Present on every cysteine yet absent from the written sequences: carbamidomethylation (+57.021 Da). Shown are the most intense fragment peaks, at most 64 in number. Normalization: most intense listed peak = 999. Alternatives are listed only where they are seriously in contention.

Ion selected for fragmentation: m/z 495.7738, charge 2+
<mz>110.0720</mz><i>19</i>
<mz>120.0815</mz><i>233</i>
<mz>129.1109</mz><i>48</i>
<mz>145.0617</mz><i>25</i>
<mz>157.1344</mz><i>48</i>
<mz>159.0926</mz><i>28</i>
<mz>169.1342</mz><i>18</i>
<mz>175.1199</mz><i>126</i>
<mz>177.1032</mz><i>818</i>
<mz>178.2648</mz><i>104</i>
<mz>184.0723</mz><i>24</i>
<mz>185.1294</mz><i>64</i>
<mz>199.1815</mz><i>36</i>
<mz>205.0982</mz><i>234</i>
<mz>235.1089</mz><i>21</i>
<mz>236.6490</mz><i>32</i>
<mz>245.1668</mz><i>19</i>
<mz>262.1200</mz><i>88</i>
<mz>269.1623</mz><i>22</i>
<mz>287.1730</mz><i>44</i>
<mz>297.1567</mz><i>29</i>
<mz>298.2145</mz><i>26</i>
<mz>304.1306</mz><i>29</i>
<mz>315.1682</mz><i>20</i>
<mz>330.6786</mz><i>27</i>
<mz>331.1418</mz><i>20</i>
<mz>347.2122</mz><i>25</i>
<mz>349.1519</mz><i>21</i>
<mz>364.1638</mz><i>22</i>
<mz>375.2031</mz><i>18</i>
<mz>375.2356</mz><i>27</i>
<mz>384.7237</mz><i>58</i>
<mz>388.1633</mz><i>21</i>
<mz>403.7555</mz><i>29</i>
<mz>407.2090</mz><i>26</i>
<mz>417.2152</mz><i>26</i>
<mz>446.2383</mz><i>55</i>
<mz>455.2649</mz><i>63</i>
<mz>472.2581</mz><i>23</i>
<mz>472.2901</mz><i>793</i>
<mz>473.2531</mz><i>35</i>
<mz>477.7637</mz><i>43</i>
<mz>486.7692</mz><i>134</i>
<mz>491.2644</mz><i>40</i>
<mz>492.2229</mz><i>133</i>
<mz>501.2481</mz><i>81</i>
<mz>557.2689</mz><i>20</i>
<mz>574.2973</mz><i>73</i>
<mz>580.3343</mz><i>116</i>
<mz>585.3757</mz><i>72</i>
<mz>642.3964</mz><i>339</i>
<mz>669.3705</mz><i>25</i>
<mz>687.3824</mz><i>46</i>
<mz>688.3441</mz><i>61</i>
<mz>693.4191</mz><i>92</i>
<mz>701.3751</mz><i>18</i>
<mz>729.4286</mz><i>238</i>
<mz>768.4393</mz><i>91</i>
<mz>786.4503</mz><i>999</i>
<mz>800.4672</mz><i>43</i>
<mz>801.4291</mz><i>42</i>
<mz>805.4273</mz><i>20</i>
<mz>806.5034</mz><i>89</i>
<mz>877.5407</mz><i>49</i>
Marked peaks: Imm-F 120.08, internal GS 145.06, y1 175.12, a2 177.10, b2 205.10, b3 262.12, internal GSGL 315.17, b4-H2O 331.14, b4 349.15, y3 375.24, y8-H2O²⁺ 384.72, b5-H2O 388.16, y4-NH3 455.26, y4 472.29, p-H2O²⁺ 486.77, b6-H2O 501.25, y5 585.38, y6 642.40, y7 729.43, y8-H2O 768.44, y8 786.45
Best candidate: GFGSGLPSLR [confident, 99%]
Chemical formula: C44H71N13O13
Theoretical neutral mass: 989.5294 Da
Precursor error: +3.6 ppm
Share of listed intensity explained: 71%
Protein: Probable molecular chaperone small heat shock protein, hsp20 family (RHE_CH01245, Q2KAT6)
Position in protein: 46-55
Organism: Rhizobium etli
Order taken from the database: G1-F2, S8-L9

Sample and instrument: organism=Rhizobium etli CFN 42. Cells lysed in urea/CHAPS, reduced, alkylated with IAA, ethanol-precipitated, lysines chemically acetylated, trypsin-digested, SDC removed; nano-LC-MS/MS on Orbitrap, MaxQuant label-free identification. The sample: strain: CFN42; material: bacteroids from root nodules; setting: symbiosis with Phaseolus vulgaris; time: 18 days post-inoculation. Digestion protease: trypsin. The spectra come from LTQ, and fragmentation was by HCD.